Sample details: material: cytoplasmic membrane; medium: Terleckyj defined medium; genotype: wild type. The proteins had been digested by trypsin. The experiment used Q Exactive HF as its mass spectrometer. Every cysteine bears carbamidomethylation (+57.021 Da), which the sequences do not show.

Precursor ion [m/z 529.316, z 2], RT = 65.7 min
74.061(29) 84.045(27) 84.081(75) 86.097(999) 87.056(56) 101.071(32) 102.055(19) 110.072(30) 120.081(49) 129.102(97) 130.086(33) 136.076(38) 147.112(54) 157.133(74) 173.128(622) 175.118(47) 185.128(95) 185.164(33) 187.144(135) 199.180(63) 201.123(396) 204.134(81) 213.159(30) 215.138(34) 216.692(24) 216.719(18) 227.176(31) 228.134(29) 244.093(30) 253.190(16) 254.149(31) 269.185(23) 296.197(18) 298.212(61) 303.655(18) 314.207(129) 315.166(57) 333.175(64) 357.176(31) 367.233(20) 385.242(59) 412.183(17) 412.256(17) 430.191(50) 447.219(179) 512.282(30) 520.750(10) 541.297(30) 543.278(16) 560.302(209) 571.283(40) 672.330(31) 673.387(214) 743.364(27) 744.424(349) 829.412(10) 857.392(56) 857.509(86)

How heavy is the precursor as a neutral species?
1056.617 Da, which is the difference m/z − 1.00728 multiplied by 2.

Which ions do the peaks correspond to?
86.097 [immonium L/I]; 173.128 [a2]; 201.123 [b2]; 744.424 [y7]; 673.387 [y6]; 560.302 [y5]; 447.219 [y4]; 314.207 [b3]; 129.102 [y1-H2O]; 185.128 [int IA]; 857.509 [y8]; 204.134 [y2]; 84.081 [immonium K-NH3]; 157.133 [int IA-CO]; 333.175 [y3]; 199.180 [int LI-CO]; 298.212 [int LIA]; 385.242 [b4]; 315.166 [y3-H2O]; 87.056 [immonium N]; 147.112 [y1]; 430.191 [y4-NH3]; 130.086 [y1-NH3]; 357.176 [int INE]; 227.176 [int LI]; 244.093 [int NE]; 228.134 [int IN]; 84.045 [immonium E-H2O]; 367.233 [b4-H2O]; 102.055 [immonium E]; 296.197 [b3-H2O]; 412.256 [int AIIN]; 543.278 [y5-NH3]

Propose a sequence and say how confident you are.
  SLIAIINEGK [99%]

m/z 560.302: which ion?
The signal at m/z 560.302 corresponds to y5, namely the last 5 residues (INEGK), charge 1+.